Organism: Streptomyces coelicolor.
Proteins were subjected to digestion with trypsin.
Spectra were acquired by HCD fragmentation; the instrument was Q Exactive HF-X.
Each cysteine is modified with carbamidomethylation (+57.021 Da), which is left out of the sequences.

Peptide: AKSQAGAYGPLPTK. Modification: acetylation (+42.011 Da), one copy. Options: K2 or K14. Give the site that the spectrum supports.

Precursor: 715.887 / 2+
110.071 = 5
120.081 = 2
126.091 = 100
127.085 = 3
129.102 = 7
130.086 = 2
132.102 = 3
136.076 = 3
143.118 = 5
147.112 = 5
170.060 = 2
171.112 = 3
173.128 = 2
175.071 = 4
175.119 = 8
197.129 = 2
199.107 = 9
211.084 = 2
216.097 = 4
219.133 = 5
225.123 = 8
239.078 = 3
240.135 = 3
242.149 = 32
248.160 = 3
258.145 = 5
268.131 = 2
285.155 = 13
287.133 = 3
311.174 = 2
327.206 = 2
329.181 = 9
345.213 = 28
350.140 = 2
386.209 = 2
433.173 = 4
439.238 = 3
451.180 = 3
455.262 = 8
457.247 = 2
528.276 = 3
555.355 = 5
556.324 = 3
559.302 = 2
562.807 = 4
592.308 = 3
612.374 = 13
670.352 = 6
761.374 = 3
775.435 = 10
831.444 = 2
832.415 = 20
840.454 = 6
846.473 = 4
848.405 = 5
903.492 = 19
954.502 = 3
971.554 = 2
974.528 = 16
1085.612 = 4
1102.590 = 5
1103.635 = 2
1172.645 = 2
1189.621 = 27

Agreement with b2 at 242.149, y3 at 345.213 and y12 at 1189.621 is found for K2 but not for K14. The location is K2: AK[+42.0106]SQAGAYGPLPTK.

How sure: 99%
Ion assignments:
126.091,Imm-K(ac)-NH3
242.149,b2
345.213,y3
1189.621,y12
903.492,y9
974.528,y10
612.374,y6
775.435,y7
329.181,b3
199.107,int PT
225.123,b2-NH3
129.102,y1-H2O
258.145,int K[+42.0106]S
147.112,y1
143.118,Imm-K(ac)
555.355,y5
1102.590,y11
846.473,y8
216.097,int SQ
171.112,int PT-CO
592.308,b12++
136.076,Imm-Y
248.160,y2
240.135,int K[+42.0106]S-H2O
528.276,b5
287.133,int SQA
327.206,y3-H2O
130.086,y1-NH3
311.174,b3-H2O